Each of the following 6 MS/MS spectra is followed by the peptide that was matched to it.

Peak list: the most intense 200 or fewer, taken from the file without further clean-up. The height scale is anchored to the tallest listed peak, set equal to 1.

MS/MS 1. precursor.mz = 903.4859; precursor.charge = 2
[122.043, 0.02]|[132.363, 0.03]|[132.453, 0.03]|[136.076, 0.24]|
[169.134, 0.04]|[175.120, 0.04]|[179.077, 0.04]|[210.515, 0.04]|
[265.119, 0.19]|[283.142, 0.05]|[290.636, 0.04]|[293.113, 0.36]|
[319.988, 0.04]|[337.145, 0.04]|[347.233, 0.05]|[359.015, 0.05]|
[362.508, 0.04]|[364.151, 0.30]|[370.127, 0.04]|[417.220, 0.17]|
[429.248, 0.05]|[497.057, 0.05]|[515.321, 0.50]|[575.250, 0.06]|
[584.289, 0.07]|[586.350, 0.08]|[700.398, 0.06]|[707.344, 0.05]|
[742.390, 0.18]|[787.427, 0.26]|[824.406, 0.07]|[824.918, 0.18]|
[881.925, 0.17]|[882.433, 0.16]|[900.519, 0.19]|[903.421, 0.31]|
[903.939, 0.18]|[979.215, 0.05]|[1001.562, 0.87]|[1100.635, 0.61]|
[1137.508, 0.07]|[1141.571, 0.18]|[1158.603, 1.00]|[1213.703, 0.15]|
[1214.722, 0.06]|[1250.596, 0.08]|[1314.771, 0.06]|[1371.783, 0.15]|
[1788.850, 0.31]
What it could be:
1. YEAAGTLVTLSNAPASIK (near certain, 99%)
Modifications: none
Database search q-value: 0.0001
Neutral mass: 1804.957 Da
Order taken from the database: Y1-E2, P14-A15, S16-K18
Assigned peaks: 1001.562 -> y10 | 1100.635 -> y11 | 515.321 -> y5 | 293.113 -> b2 | 364.151 -> b3 | 787.427 -> y8 | 136.076 -> Imm-Y | 265.119 -> a2 | 900.519 -> y9 | 1371.783 -> y14 | 1213.703 -> y12 | 586.350 -> y6 | 575.250 -> b6-H2O | 1314.771 -> y13 | 700.398 -> y7 | 283.142 -> int. NAP | 347.233 -> y3

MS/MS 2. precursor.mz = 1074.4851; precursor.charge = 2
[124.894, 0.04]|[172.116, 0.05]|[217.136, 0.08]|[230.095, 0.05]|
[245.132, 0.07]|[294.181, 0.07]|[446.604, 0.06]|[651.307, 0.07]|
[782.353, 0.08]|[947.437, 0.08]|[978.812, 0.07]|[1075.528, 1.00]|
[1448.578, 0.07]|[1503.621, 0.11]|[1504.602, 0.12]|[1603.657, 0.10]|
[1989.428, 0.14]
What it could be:
1. MLTSIVGYNEEEMNNEFK (very likely, 90%)
Modifications: none
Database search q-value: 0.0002
Neutral mass: 2146.956 Da
Order taken from the database: M1-L2, T3-V6, G7-E12, N14-E16, F17-K18
Assigned peaks: 1503.621 -> y12 | 217.136 -> a2 | 782.353 -> y6 | 245.132 -> b2 | 651.307 -> y5 | 294.181 -> y2

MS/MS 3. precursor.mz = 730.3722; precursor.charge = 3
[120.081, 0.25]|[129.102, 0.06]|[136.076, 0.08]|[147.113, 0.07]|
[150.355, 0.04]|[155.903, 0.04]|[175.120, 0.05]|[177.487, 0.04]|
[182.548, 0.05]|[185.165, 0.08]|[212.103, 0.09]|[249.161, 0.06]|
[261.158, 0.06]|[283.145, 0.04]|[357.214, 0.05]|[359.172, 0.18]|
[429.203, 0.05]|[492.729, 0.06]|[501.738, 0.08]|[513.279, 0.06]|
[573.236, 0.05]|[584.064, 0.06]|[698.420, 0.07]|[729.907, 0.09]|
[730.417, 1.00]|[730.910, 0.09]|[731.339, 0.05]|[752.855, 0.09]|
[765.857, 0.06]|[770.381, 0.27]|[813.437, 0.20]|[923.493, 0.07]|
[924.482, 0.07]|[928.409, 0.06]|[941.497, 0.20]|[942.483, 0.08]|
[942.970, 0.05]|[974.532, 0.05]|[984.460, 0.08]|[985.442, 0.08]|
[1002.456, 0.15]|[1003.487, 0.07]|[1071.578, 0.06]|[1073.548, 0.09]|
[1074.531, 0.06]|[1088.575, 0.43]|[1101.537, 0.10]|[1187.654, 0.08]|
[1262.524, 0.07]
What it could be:
1. QRLDQEMTVFQDSLHTLK (very likely, 90%)
Modifications: none
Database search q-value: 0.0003
Protein: Prefoldin subunit 5-like (LOC113507712, A0A7E5X235)
Taxon: Trichoplusia ni
Neutral mass: 2188.095 Da
Order taken from the database: Q1-D4, Q5-E6, M7-T8, F10-D12, S13-L17
Assigned peaks: 1088.575 -> y9 | 770.381 -> b6 | 120.081 -> Imm-F | 1101.537 -> b9 | 1073.548 -> a9 | 984.460 -> b8-H2O | 1187.654 -> y10 | 501.738 -> b8++ | 985.442 -> b8-NH3 | 147.113 -> y1 | 698.420 -> y6 | 924.482 -> y8-NH3 | 923.493 -> y8-H2O | 513.279 -> b4 | 492.729 -> b8-H2O++ | 129.102 -> y1-H2O

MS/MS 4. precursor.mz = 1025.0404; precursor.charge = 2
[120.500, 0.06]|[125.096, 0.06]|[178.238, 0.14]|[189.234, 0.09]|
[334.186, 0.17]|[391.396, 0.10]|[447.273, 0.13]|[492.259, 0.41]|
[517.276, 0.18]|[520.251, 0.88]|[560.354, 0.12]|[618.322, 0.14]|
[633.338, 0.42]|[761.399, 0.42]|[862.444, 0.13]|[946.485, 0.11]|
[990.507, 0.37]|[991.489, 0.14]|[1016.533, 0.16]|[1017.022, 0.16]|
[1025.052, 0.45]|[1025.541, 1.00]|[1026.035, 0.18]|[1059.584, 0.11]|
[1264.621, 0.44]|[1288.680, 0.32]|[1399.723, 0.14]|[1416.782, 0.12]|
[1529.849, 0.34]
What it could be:
1. (-17.03)-QSLAHLQTQLNTLTNQQK (very likely, 90%)
Modifications: cyclisation to pyroglutamate on the N-terminus
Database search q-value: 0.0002
Protein: Gamma-taxilin (LOC113499300, A0A7E5W4D6)
Taxon: Trichoplusia ni
Neutral mass: 2048.066 Da
Order taken from the database: Q1-H5, N11-L13, N15-K18
Assigned peaks: 520.251 -> b5 | 761.399 -> b7 | 633.338 -> b6 | 492.259 -> a5 | 990.507 -> b9 | 1529.849 -> y13 | 1288.680 -> y11 | 517.276 -> y4 | 1016.533 -> p-NH3++ | 618.322 -> y5 | 1399.723 -> y12-NH3 | 862.444 -> b8 | 1059.584 -> y9 | 946.485 -> y8

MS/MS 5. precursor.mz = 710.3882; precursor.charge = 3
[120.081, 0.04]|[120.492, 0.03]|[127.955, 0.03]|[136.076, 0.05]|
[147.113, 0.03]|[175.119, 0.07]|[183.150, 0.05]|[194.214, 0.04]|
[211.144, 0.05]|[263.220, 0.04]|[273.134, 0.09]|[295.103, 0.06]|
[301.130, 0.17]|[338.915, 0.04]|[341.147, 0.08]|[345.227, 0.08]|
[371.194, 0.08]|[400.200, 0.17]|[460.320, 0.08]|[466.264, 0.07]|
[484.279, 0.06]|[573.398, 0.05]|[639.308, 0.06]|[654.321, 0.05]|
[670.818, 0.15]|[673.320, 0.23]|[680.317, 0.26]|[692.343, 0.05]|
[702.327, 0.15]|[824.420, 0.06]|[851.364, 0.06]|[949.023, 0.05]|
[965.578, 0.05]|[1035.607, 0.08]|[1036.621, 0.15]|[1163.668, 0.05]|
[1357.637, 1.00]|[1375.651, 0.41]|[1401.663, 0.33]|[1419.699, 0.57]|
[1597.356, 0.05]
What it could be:
1. QLEIPENAAQADYLITVIK (very likely, 90%)
Modifications: none
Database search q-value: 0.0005
Protein: Cadherin-87A (LOC113493375, A0A7E5VFQ9)
Taxon: Trichoplusia ni
Neutral mass: 2128.143 Da
Order taken from the database: Q1-E3, P5-N7, A11-L14, T16-I18
Assigned peaks: 460.320 -> y4 | 1035.607 -> y9 | 371.194 -> b3 | 466.264 -> b4-H2O | 824.420 -> b7 | 484.279 -> b4 | 1163.668 -> y10 | 573.398 -> y5 | 136.076 -> Imm-Y | 147.113 -> y1

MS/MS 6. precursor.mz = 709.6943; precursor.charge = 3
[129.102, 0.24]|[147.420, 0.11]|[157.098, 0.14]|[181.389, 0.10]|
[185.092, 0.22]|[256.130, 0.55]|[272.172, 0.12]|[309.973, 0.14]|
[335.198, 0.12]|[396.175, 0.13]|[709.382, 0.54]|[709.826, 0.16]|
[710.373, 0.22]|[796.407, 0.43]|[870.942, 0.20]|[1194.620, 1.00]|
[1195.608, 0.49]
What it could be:
1. SPAMTVMSKPTTVSSISSSTK (very likely, 90%)
Modifications: none
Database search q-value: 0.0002
Protein: BRCA2-interacting transcriptional repressor EMSY (LOC113493186, A0A7E5VEX5)
Taxon: Trichoplusia ni
Neutral mass: 2126.061 Da
Order taken from the database: S1-P2, M4-K9, P10-V13, S14-S18, S19-K21
Assigned peaks: 1194.620 -> y12 | 256.130 -> b3 | 796.407 -> y8 | 129.102 -> y1-H2O | 185.092 -> b2 | 157.098 -> a2 | 335.198 -> y3

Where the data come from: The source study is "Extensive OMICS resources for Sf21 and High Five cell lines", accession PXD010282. The study's record names Spodoptera frugiperda and Trichoplusia ni. Protein digestion was performed with trypsin. Peaks come from MaxQuant's processed lists, in which most multiply charged fragments are given as 1+.